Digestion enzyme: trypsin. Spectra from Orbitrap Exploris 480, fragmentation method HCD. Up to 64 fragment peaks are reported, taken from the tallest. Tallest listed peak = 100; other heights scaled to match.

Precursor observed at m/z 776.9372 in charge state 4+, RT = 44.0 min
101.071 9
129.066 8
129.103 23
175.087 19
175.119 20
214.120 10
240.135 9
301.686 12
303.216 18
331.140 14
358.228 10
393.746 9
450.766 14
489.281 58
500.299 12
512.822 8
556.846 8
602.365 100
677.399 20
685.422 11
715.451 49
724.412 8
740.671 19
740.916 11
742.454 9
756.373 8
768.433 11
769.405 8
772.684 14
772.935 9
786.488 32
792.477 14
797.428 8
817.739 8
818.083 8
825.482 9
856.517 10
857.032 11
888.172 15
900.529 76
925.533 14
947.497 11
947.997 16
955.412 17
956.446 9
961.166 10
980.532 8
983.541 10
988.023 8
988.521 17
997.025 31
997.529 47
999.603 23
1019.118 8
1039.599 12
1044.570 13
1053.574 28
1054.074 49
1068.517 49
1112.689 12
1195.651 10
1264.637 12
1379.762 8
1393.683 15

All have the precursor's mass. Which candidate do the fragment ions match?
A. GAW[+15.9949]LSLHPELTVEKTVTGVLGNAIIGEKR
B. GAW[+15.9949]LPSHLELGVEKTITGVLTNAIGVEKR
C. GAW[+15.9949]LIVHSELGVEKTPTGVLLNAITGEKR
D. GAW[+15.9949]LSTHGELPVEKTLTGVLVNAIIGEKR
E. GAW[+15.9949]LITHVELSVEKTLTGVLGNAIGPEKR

Option D, GAW[+15.9949]LSTHGELPVEKTLTGVLVNAIIGEKR.

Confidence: 0.90
Explained peaks:
101.071	a(2)
129.066	b(2)
175.119	y(1)
214.120	internal-VN
301.686	y(5)^2
303.216	y(2)
331.140	b(3)
358.228	y(6)^2
393.746	y(7)^2
450.766	y(8)^2
489.281	y(4)
500.299	y(9)^2
556.846	y(10)^2
602.365	y(5)
685.422	y(13)^2
715.451	y(6)
772.684	p-NH3^4
772.935	p-NH3^4 M+1
786.488	y(7)
792.477	y(15)^2
797.428	b(23)^3
856.517	y(16)^2
900.529	y(8)
925.533	y(26)^3
947.497	b(18)^2
947.997	b(18)^2 M+1
988.023	b(19)-H2O^2
988.521	b(19)-NH3^2
997.025	b(19)^2
997.529	b(19)^2 M+1
999.603	y(9)
1019.118	y(19)^2
1044.570	b(20)-H2O^2
1053.574	b(20)^2
1054.074	b(20)^2 M+1
1068.517	b(10)
1112.689	y(10)
1195.651	b(23)^2
1264.637	b(12)
1393.683	b(13)